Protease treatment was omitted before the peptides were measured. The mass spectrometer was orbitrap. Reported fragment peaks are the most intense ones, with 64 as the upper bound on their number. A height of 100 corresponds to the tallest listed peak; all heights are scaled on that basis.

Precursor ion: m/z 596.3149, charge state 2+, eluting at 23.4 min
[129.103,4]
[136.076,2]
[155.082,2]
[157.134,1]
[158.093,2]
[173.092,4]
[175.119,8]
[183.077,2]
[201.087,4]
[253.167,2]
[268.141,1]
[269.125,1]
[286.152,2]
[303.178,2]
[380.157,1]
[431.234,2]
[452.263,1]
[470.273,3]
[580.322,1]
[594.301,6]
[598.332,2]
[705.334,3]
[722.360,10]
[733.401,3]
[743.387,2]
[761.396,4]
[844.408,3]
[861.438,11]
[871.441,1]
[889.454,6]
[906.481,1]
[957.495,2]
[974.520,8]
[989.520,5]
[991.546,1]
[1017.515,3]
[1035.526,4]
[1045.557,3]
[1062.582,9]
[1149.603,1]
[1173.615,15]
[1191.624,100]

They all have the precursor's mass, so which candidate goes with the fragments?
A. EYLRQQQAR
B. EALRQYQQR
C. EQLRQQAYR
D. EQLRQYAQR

Selected: B, EALRQYQQR. b and y ions matched in the spectrum: 3 for A, 13 for B, 3 for C and 5 for D.

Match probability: 99%
Matched peaks: {"Imm-Y": 136.076, "y1-NH3": 158.093, "a2": 173.092, "y1": 175.119, "b2-H2O": 183.077, "b2": 201.087, "y2-NH3": 286.152, "y2": 303.178, "y3": 431.234, "b4-H2O": 452.263, "b4": 470.273, "b5-H2O": 580.322, "y4": 594.301, "b5": 598.332, "y5-NH3": 705.334, "y5": 722.360, "a6": 733.401, "b6-H2O": 743.387, "b6": 761.396, "y6-NH3": 861.438, "b7-H2O": 871.441, "b7": 889.454, "y7-NH3": 974.520, "a8": 989.520, "y7": 991.546, "b8": 1017.515, "y8-NH3": 1045.557, "y8": 1062.582, "parent": 1191.624}